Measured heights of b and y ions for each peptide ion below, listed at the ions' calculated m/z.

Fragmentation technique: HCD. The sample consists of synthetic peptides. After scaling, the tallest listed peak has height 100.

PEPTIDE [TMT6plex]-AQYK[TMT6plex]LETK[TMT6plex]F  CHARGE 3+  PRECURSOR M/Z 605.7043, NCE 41
166.086 10% (y(1))
301.207 80% (b(1))
429.266 100% (b(2))
475.297 48% (b(4)^2+)
523.344 66% (y(2))
531.839 31% (b(5)^2+)
592.329 57% (b(3))
596.361 79% (b(6)^2+)
612.392 15% (y(6)^2+)
624.392 97% (y(3))
646.884 21% (b(7)^2+)
693.924 28% (y(7)^2+)
753.434 74% (y(4))
757.953 51% (y(8)^2+)
866.518 75% (y(5))
949.587 13% (b(4))
1062.671 10% (b(5))
1191.714 11% (b(6))

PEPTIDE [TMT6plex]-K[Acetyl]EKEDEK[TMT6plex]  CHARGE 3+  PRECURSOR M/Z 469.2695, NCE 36
329.210 50% (b(3)^2+)
376.276 100% (y(1))
393.732 31% (b(4)^2+)
400.276 14% (b(1))
451.245 31% (b(5)^2+)
505.318 100% (y(2))
529.318 24% (b(2))
620.345 90% (y(3))
657.413 15% (b(3))
749.388 46% (y(4))
786.456 2% (b(4))
877.483 3% (y(5))
901.483 3% (b(5))

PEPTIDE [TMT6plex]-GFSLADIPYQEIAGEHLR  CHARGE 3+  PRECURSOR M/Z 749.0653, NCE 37
175.119 5% (y(1))
287.192 2% (b(1))
288.203 3% (y(2))
341.685 1% (y(6)^2+)
425.262 7% (y(3))
434.260 3% (b(2))
521.292 10% (b(3))
554.305 2% (y(4))
611.326 12% (y(5))
634.376 14% (b(4))
656.836 2% (y(11)^2+)
682.363 21% (y(6))
705.413 7% (b(5))
795.447 15% (y(7))
820.440 100% (b(6))
924.490 15% (y(8))
933.524 23% (b(7))
1052.548 13% (y(9))
1193.640 1% (b(9))
1215.612 8% (y(10))
1312.664 14% (y(11))

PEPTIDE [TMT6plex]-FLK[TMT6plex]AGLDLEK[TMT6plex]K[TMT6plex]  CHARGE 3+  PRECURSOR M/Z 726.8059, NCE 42
367.270 19% (y(2)^2+)
376.276 93% (y(1))
377.239 95% (b(1))
424.294 20% (b(3)^2+)
431.792 8% (y(3)^2+)
459.812 6% (b(4)^2+)
488.323 100% (b(5)^2+)
490.323 51% (b(2))
544.865 9% (b(6)^2+)
545.847 10% (y(5)^2+)
602.379 65% (b(7)^2+)
630.900 7% (y(7)^2+)
666.419 18% (y(8)^2+)
723.442 5% (b(9)^2+)
733.534 35% (y(2))
845.048 13% (y(9)^2+)
847.581 35% (b(3))
862.576 12% (y(3))
901.590 16% (y(10)^2+)
902.071 15% (b(10)^2+)
918.618 18% (b(4))
975.660 63% (y(4))
1088.723 8% (b(6))
1090.687 8% (y(5))
1203.750 50% (b(7))
1260.793 16% (y(7))
1331.830 18% (y(8))
1445.877 7% (b(9))

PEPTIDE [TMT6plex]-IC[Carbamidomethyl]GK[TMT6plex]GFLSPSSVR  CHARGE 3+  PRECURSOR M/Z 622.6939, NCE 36
175.119 100% (y(1))
274.187 6% (y(2))
343.254 37% (b(1))
361.219 4% (y(3))
459.286 7% (b(4)^2+)
487.797 17% (b(5)^2+)
503.285 13% (b(2))
545.304 20% (y(5))
560.306 4% (b(3))
561.331 41% (b(6)^2+)
617.873 39% (b(7)^2+)
632.336 24% (y(6))
653.888 4% (y(10)^2+)
661.389 78% (b(8)^2+)
682.398 19% (y(11)^2+)
709.915 4% (b(9)^2+)
745.420 22% (y(7))
753.431 33% (b(10)^2+)
762.414 80% (y(12)^2+)
796.947 37% (b(11)^2+)
846.481 33% (b(12)^2+)
892.489 9% (y(8))
949.510 17% (y(9))

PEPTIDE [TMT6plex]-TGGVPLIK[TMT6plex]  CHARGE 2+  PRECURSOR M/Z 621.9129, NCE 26
331.218 13% (b(1))
350.252 2% (y(4)^2+)
376.276 28% (y(1))
388.239 5% (b(2))
445.261 12% (b(3))
489.360 9% (y(2))
544.329 88% (b(4))
602.444 2% (y(3))
641.382 2% (b(5))
699.497 100% (y(4))
754.466 9% (b(6))
798.565 4% (y(5))
855.586 5% (y(6))
867.550 20% (b(7))
912.608 17% (y(7))

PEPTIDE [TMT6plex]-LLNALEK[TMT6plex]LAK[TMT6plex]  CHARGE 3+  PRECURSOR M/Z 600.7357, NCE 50
343.254 100% (b(1))
376.276 48% (y(1))
447.313 42% (y(2))
456.338 45% (b(2))
459.331 4% (y(4)^2+)
560.397 30% (y(3))
570.381 82% (b(3))
620.905 4% (b(7)^2+)
641.418 50% (b(4))
754.502 20% (b(5))
883.545 26% (b(6))
917.655 4% (y(4))
1046.697 4% (y(5))

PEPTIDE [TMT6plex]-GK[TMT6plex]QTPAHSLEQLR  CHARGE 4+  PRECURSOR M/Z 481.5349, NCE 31
175.119 19% (y(1))
288.203 2% (y(2))
322.728 2% (b(2)^2+)
386.758 3% (b(3)^2+)
393.573 14% (b(7)^3+)
416.262 6% (y(3))
422.584 15% (b(8)^3+)
437.282 21% (b(4)^2+)
441.743 13% (y(7)^2+)
460.278 20% (b(9)^3+)
503.293 11% (b(10)^3+)
521.326 100% (b(6)^2+)
525.788 2% (y(9)^2+)
545.304 18% (y(4))
546.316 7% (y(12)^3+)
583.674 5% (b(12)^3+)
589.856 6% (b(7)^2+)
633.372 2% (b(8)^2+)
658.388 22% (y(5))
745.420 44% (y(6))
882.479 4% (y(7))
953.516 2% (y(8))
1050.569 1% (y(9))

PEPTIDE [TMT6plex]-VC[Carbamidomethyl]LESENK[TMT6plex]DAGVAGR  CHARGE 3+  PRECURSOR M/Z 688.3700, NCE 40
175.119 26% (y(1))
232.140 7% (y(2))
303.178 9% (y(3))
329.239 29% (b(1))
402.246 3% (y(4))
459.267 10% (y(5))
489.269 31% (b(2))
501.798 4% (y(8)^2+)
530.305 100% (y(6))
558.820 11% (y(9)^2+)
602.353 16% (b(3))
623.341 3% (y(10)^2+)
645.331 13% (y(7))
666.857 12% (y(11)^2+)
709.889 4% (b(8)^2+)
731.396 28% (b(4))
767.403 32% (b(9)^2+)
787.920 6% (y(13)^2+)
802.921 8% (b(10)^2+)
818.428 10% (b(5))
831.432 25% (b(11)^2+)
867.936 21% (y(14)^2+)
880.966 5% (b(12)^2+)
916.485 3% (b(13)^2+)
944.996 11% (b(14)^2+)
947.471 11% (b(6))
1002.589 3% (y(8))
1061.513 7% (b(7))
1116.632 4% (y(9))
1245.675 2% (y(10))
1332.707 6% (y(11))
1461.750 4% (y(12))
1574.834 2% (y(13))
1734.864 4% (y(14))

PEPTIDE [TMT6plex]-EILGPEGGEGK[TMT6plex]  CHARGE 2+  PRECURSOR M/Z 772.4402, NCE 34
359.213 100% (b(1))
376.276 11% (y(1))
433.297 44% (y(2))
451.743 6% (y(7)^2+)
472.297 95% (b(2))
480.253 4% (y(8)^2+)
536.795 1% (y(9)^2+)
562.340 7% (y(3))
585.381 77% (b(3))
593.337 3% (y(10)^2+)
619.361 12% (y(4))
642.402 43% (b(4))
676.383 37% (y(5))
739.455 1% (b(5))
805.425 5% (y(6))
868.498 14% (b(6))
902.478 39% (y(7))
925.519 4% (b(7))
959.500 71% (y(8))
982.541 3% (b(8))
1072.584 33% (y(9))
1111.583 9% (b(9))
1168.605 2% (b(10))
1185.668 15% (y(10))

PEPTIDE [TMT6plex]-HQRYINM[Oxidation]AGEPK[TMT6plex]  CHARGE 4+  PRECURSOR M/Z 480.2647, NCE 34
237.168 50% (y(2)^2+)
326.198 1% (b(3)^2+)
347.865 21% (b(6)^3+)
367.229 2% (b(1))
376.276 29% (y(1))
396.876 38% (b(7)^3+)
407.730 1% (b(4)^2+)
420.555 1% (b(8)^3+)
464.272 7% (b(5)^2+)
473.328 100% (y(2))
521.293 67% (b(6)^2+)
594.811 42% (b(7)^2+)
602.371 3% (y(3))
630.329 15% (b(8)^2+)
658.840 31% (b(9)^2+)
723.362 14% (b(10)^2+)
730.430 1% (y(5))